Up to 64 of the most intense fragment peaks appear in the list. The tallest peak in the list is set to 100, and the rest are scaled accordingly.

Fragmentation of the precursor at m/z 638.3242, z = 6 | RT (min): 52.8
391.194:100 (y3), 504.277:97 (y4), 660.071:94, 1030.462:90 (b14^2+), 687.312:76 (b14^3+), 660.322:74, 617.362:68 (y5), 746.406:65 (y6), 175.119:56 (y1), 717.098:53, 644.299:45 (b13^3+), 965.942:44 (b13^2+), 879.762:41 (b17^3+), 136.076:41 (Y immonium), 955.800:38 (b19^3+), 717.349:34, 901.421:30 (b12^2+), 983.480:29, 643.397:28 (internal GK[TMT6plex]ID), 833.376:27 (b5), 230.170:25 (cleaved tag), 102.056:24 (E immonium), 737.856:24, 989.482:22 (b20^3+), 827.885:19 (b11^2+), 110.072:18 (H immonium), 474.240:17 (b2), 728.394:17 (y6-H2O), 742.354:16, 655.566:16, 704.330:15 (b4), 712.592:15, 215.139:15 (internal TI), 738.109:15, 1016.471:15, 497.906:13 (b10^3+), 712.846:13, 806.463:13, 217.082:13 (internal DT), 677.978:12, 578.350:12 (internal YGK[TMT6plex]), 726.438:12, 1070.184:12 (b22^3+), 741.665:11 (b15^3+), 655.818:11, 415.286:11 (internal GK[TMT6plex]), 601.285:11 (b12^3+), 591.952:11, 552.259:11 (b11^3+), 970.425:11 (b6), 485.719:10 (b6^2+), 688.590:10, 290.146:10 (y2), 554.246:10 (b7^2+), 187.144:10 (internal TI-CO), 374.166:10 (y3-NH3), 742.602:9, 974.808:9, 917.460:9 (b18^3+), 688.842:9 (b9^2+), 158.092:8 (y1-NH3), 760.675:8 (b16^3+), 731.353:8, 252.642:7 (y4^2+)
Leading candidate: [TMT6plex]-EDTEEHHLRDYFEEYGK[TMT6plex]IDTIEIITDR
Estimated confidence: high
Modified residues: a TMT 6/10/11-plex tag on the N-terminus and a TMT 6/10/11-plex tag on K17 | Calculated mass: 3823.8947 Da | Precursor mass error: +1.8 ppm | Protein: Heterogeneous nuclear ribonucleoproteins A2/B1 (HNRNPA2B1, P22626) | Location: 121-147 | Taxon: Homo sapiens | Neutral mass: 3823.902 Da

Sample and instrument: The sample is from Homo sapiens. The sample: strain: NCI-H1155; material: cells; health: lung cancer cell line; dose: 1 µM; time: 3 h; extract: IMAC phosphopeptide enrichment; tmt channels: DMSO vehicle, foretinib, cabozantinib (duplicates each). The proteins were cleaved with trypsin. For these measurements the instrument was Q Exactive.